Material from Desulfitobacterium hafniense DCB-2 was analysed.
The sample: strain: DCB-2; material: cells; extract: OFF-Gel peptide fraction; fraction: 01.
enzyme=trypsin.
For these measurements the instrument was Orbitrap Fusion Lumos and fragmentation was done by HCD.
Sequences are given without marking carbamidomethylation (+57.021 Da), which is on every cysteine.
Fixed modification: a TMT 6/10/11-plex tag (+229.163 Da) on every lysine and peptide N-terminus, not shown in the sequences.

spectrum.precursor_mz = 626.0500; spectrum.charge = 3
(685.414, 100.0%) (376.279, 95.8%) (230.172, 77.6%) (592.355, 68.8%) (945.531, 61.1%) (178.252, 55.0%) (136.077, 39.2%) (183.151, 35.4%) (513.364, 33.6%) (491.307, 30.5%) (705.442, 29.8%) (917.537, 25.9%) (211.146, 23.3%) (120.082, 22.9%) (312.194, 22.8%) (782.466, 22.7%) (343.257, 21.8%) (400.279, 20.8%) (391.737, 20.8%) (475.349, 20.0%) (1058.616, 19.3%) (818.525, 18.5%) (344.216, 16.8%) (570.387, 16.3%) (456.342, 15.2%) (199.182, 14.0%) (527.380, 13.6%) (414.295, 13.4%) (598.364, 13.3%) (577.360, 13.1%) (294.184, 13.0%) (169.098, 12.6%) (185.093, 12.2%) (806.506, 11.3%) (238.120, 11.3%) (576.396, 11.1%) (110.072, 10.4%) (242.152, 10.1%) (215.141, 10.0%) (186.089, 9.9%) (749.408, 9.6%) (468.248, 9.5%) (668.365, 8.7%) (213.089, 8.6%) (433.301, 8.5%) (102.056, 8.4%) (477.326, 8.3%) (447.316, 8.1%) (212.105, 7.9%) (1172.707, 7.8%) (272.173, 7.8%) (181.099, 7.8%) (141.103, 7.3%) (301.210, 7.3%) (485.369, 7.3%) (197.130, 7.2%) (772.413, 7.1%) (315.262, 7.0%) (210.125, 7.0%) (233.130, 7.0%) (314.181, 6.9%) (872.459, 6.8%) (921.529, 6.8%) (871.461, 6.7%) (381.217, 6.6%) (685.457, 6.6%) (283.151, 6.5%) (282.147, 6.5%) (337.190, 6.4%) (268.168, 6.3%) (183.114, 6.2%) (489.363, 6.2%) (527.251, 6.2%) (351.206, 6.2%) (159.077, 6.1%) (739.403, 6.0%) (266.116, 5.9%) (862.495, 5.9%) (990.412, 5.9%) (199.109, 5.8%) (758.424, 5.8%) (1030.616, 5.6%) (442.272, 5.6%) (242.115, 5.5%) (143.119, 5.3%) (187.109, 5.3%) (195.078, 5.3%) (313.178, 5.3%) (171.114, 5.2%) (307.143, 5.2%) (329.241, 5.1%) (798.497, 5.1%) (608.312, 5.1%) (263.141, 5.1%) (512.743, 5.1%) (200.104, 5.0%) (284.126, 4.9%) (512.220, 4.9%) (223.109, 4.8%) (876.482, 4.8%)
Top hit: ILNDPYILITDK
How sure: 0.99
Molecular formula: C82[13C]8H148N16[15N]2O24 | Precursor mass error: +8.5 ppm | Share of listed intensity explained: 45% | Cleavages seen: 11 of 11 | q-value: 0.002 | Protein's organism: Desulfitobacterium hafniense | Measured neutral mass: 1875.128 Da | Cleavage: one end was not made by the enzyme | Order taken from the database: none
Assignments: 376.279 [y1] | 491.307 [y2] | 592.355 [y3] | 705.442 [y4] | 818.525 [y5] | 343.257 [b1] | 456.342 [b2] | 570.387 [b3] | 685.414 [b4] | 782.466 [b5] | 945.531 [b6] | 1058.616 [b7] | 344.216 [y4-H2O^2+] | 315.262 [a1] | 917.537 [a6] | 1030.616 [a7] | 136.077 [Y immonium] | 230.172 [intact tag]